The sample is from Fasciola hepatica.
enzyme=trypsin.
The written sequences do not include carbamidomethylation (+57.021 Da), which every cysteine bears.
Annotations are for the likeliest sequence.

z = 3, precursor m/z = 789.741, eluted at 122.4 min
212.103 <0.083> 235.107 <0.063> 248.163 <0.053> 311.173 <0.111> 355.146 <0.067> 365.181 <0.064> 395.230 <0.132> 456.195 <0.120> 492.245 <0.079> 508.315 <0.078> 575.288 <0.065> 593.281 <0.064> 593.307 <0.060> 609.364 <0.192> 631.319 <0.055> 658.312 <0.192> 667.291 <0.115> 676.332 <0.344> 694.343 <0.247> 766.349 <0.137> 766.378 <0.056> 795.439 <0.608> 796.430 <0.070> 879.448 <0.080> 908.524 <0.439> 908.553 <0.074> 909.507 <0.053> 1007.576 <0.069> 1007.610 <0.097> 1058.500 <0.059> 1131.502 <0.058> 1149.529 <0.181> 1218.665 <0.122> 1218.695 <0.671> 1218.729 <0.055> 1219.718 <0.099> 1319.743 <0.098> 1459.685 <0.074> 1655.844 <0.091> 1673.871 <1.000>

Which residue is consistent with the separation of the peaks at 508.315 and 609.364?
The distance between the peaks is 101.049, which fits the residue mass of threonine (T), 101.048.

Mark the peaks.
248.163 → y2+
395.230 → y3+
508.315 → y4+
609.364 → y5+
795.439 → y6+
908.524 → y7+
1007.576 → y8+
1218.695 → y10+
1319.743 → y11+
1673.871 → y14+
235.107 → b2+
492.245 → b5+
694.343 → b7+
1149.529 → b11+
1459.685 → b14+
1655.844 → y14-H2O+
879.448 → y15-NH3++
575.288 → b6-H2O+
676.332 → b7-H2O+
1131.502 → b11-H2O+
212.103 → PN internal
311.173 → PNV internal
355.146 → PPC internal
456.195 → TPPC internal
667.291 → PPCTPN internal

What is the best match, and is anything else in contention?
{"YAGSLTTPPCTPNVIWTIFTK": 0.99}